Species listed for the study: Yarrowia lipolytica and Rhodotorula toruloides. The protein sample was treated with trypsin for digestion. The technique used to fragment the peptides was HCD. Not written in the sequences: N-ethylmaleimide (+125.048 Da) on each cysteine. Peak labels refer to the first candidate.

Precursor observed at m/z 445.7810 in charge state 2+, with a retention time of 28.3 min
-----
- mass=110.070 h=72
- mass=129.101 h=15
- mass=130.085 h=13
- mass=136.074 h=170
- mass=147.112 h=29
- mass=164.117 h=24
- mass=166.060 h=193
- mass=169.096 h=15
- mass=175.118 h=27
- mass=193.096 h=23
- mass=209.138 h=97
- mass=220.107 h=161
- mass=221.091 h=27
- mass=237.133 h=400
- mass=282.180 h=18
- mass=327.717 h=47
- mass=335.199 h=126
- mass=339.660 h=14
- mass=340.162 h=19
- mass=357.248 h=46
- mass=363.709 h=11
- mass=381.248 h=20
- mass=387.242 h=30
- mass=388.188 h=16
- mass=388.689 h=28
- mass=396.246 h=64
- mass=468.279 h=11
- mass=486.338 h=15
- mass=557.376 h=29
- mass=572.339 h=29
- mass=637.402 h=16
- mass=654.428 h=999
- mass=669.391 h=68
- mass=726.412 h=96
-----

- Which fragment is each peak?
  {"y1": 175.118, "y4": 486.338, "y5": 557.376, "y6": 654.428, "y6++": 327.717, "y7++": 396.246, "b2": 237.133, "y6-NH3": 637.402, "a2": 209.138, "int PA": 169.096, "int PAI": 282.180, "int PAIV": 381.248, "imm. H": 110.070}

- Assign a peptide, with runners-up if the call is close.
  VHPAIVVR (confidence 99%)

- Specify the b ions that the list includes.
  b2.

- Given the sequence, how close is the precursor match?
  The computed m/z is 445.7822; the error is therefore -2.6 ppm.